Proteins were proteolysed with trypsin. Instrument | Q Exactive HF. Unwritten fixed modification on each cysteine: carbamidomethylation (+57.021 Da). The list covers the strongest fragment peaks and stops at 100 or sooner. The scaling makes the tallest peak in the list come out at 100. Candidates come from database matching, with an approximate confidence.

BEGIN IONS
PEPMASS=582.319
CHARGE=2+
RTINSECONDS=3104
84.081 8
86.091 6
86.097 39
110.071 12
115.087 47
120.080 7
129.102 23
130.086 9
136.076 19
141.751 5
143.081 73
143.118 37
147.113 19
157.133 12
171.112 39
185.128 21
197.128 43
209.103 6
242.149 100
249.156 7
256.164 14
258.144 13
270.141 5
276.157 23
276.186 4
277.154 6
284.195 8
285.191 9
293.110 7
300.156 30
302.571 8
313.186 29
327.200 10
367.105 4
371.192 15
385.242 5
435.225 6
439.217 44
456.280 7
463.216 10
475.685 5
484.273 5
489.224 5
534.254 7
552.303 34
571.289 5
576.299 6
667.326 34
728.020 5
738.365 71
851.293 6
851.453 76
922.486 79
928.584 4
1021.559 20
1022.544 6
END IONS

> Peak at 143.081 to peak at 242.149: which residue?
The gap equals 99.068 and corresponds to valine (V), which has a residue mass of 99.068.

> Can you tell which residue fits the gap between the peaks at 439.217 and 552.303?
For a gap of 113.086, the match is leucine or isoleucine (L/I), with residue mass 113.084.

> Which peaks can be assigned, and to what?
147.113 y1
276.157 y2
439.217 y3
552.303 y4
667.326 y5
738.365 y6
851.453 y7
922.486 y8
1021.559 y9
143.081 b2
242.149 b3
313.186 b4
129.102 y1-H2O
130.086 y1-NH3
258.144 y2-H2O
115.087 a2
285.191 a4
143.118 int AV-CO
157.133 int AL-CO
171.112 int AV
185.128 int AL
256.164 int ALA
277.154 int LY
284.195 int VAL
293.110 int YE
300.156 int LAD
371.192 int ALAD
463.216 int ADLY
84.081 immonium K-NH3
86.097 immonium L/I
136.076 immonium Y

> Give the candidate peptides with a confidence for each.
AAVALADLYEK (prob. 99%)